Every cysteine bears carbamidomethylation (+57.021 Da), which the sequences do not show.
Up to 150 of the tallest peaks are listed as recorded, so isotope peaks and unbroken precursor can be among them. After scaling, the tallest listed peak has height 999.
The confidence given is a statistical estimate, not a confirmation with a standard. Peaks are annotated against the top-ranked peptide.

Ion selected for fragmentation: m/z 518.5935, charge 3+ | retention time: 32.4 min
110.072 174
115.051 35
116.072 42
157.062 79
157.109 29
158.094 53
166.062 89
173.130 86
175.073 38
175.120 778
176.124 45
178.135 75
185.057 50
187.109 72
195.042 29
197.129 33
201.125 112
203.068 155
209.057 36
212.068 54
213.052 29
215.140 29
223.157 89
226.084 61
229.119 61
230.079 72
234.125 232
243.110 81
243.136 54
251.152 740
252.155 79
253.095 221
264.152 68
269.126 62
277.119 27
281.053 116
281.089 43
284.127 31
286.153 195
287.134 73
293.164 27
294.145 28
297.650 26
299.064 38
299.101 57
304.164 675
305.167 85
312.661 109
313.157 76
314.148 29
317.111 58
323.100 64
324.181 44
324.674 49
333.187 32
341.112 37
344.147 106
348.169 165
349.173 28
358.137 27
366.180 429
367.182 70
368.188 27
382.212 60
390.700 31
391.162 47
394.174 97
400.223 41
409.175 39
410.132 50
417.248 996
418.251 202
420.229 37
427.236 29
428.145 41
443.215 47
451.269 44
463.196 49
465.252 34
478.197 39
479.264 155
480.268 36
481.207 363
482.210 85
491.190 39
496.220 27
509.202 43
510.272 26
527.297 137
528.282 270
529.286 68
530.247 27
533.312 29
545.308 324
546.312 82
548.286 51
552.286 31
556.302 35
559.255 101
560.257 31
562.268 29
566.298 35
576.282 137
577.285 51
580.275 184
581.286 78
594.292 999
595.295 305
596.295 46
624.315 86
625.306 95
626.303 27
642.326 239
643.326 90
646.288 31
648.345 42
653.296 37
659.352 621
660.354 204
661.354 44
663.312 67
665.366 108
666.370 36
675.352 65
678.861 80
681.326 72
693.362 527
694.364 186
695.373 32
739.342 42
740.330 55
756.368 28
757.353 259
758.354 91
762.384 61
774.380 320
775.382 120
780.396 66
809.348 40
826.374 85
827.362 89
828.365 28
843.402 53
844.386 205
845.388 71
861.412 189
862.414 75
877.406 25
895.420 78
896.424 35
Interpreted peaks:
175.120: y1+ +R
304.164: y2+ +E
417.248: y3+ +L
545.308: y4+ +Q
659.352: y5+ +N
774.380: y6+ +D
861.412: y7+ +S
251.152: b2+ +LH
366.180: b3+ +D
479.264: b4+ +L
594.292: b5+ +D
297.650: b5++
693.362: b6+ +V
780.396: b7+ +S
390.700: b7++
895.420: b8+ +D
157.109: y1-H2O+
158.094: y1-NH3+
286.153: y2-H2O+
287.134: y2-NH3+
400.223: y3-NH3+
527.297: y4-H2O+
528.282: y4-NH3+
264.152: y4-H2O++
642.326: y5-NH3+
756.368: y6-H2O+
757.353: y6-NH3+
843.402: y7-H2O+
844.386: y7-NH3+
348.169: b3-H2O+
576.282: b5-H2O+
675.352: b6-H2O+
762.384: b7-H2O+
877.406: b8-H2O+
681.326: b12-H2O++
223.157: a2+
451.269: a4+
566.298: a5+
665.366: a6+
175.073: int SD-CO
185.057: int SD-H2O
187.109: int VS
201.125: int DL-CO
203.068: int SD
215.140: int LE-CO
229.119: int DL
230.079: int DN
243.110: int NQ
243.136: int LE
253.095: int HD
299.101: int SDN-H2O
317.111: int SDN
344.147: int DLD
358.137: int DNQ
443.215: int DLDV
481.207: int HDLD
110.072: Imm-H
176.124: y1+ isotope
252.155: b2+ isotope
305.167: y2+ isotope
349.173: b3-H2O+ isotope
367.182: b3+ isotope
368.188: b3+ 2nd isotope
418.251: y3+ isotope
480.268: b4+ isotope
482.210: int HDLD isotope
529.286: y4-NH3+ isotope
546.312: y4+ isotope
577.285: b5-H2O+ isotope
595.295: b5+ isotope
596.295: b5+ 2nd isotope
643.326: y5-NH3+ isotope
660.354: y5+ isotope
661.354: y5+ 2nd isotope
666.370: a6+ isotope
694.364: b6+ isotope
695.373: b6+ 2nd isotope
758.354: y6-NH3+ isotope
775.382: y6+ isotope
845.388: y7-NH3+ isotope
862.414: y7+ isotope
896.424: b8+ isotope
Assignment: LHDLDVSDNQLER
Posterior probability: 0.99
PTMs: none | Elemental formula: C64H104N20O25 | Precursor error: +6.8 ppm | Order not fixed by the main ion series: L1-H2

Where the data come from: Source species: Homo sapiens. The experiment used HCD for fragmentation.